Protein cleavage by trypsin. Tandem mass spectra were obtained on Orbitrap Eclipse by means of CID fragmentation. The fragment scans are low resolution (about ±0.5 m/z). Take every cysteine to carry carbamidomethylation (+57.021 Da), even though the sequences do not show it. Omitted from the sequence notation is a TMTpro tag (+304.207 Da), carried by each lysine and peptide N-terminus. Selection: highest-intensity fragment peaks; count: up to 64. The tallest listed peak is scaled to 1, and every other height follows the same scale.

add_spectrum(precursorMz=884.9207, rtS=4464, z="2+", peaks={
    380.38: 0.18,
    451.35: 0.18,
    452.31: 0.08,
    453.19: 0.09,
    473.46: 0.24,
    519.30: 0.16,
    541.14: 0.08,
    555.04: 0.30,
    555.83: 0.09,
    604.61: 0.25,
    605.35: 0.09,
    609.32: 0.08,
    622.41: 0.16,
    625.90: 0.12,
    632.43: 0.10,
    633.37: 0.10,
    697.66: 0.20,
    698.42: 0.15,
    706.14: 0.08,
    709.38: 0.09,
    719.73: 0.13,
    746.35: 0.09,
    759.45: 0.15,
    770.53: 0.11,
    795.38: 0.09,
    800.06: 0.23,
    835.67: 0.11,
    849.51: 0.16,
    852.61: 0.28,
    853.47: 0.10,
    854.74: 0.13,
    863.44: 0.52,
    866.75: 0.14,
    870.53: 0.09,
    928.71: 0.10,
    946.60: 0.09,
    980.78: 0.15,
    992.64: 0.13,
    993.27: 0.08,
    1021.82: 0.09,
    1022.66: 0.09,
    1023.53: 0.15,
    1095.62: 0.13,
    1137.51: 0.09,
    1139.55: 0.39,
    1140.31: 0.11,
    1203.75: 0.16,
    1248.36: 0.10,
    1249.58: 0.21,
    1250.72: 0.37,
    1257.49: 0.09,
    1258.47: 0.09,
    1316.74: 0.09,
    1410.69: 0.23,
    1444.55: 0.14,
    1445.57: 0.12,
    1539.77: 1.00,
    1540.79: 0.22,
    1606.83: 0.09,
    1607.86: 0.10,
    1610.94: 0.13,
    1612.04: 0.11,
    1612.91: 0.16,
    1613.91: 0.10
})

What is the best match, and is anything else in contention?
1) LCMGSGLNLCEPN | 99%

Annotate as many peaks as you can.
519.30 → y4
632.43 → y5
746.35 → y6
709.38 → b3
853.47 → b5
1023.53 → b7
1137.51 → b8
1250.72 → b9
1410.69 → b10
1539.77 → b11
1540.79 → b11 iso1